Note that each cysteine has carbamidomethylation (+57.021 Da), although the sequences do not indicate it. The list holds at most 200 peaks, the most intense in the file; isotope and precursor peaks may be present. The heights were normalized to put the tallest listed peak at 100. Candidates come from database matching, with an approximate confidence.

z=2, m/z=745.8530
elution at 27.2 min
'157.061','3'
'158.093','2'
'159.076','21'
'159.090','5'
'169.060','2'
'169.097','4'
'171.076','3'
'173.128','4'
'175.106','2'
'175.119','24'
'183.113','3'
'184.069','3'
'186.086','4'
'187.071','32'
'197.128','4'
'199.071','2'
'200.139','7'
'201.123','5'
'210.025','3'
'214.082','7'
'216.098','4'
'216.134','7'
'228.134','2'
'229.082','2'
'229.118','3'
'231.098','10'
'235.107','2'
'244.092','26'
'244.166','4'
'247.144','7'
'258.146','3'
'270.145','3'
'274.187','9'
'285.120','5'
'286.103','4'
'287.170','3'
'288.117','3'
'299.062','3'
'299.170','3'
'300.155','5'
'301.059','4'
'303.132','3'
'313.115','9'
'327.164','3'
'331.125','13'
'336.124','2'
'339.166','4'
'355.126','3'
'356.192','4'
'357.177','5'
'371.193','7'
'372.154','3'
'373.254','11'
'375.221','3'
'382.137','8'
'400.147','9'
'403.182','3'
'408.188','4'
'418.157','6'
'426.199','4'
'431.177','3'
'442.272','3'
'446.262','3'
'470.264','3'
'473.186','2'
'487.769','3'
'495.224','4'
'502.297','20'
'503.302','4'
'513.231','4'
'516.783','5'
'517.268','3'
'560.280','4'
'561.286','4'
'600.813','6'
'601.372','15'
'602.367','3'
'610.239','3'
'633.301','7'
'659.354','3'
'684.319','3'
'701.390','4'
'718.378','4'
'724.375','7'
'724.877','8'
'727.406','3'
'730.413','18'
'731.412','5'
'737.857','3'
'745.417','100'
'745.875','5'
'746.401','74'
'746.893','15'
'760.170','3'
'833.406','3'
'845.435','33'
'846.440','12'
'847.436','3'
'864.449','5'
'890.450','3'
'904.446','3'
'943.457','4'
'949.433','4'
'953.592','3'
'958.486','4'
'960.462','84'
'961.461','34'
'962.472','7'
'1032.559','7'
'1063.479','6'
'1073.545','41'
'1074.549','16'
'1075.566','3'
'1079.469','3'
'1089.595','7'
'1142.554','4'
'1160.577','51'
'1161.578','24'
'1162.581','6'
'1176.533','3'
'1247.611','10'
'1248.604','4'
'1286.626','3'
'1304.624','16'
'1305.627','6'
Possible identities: {"DAGSSLDDEVEVVR": "very high"}
Calculated mass: 1489.6896 Da; Precursor mass error: +1.2 ppm; Share of listed intensity explained: 54%; Bonds covered: 12 of 13; Cleavage: one end was not made by the enzyme; Residues whose order the peaks leave open: D1-A2
What each peak is: 158.093 -> y1-NH3, 159.076 -> a2, 169.060 -> b2-H2O, 173.128 -> internal-SL-CO, 175.119 -> y1, 183.113 -> internal-SL-H2O, 187.071 -> b2, 201.123 -> internal-SL, 216.098 -> a3, 229.118 -> internal-LD, 244.092 -> b3, 274.187 -> y2, 303.132 -> a4, 313.115 -> b4-H2O, 331.125 -> b4, 373.254 -> y3, 400.147 -> b5-H2O, 403.182 -> internal-SSLD, 418.157 -> b5, 431.177 -> internal-SLDD, 473.186 -> internal-LDDE, 502.297 -> y4, 503.302 -> y4+i, 513.231 -> b6-H2O, 601.372 -> y5, 730.413 -> y6, 731.412 -> y6+i, 845.435 -> y7, 846.440 -> y7+i, 847.436 -> y7+2i, 960.462 -> y8, 961.461 -> y8+i, 962.472 -> y8+2i, 1073.545 -> y9, 1074.549 -> y9+i, 1160.577 -> y10, 1161.578 -> y10+i, 1162.581 -> y10+2i, 1247.611 -> y11, 1248.604 -> y11+i, 1286.626 -> y12-H2O, 1304.624 -> y12, 1305.627 -> y12+i

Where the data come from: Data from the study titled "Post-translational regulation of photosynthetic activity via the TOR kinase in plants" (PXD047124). organism=Nicotiana benthamiana. Experimental condition: material: leaf; treatment: biotin labelling; time: 30 min; extract: streptavidin enrichment of biotinylated proteins. The enzyme used for digestion was trypsin. The peptide ions were fragmented by HCD; the mass spectrometer was Q Exactive.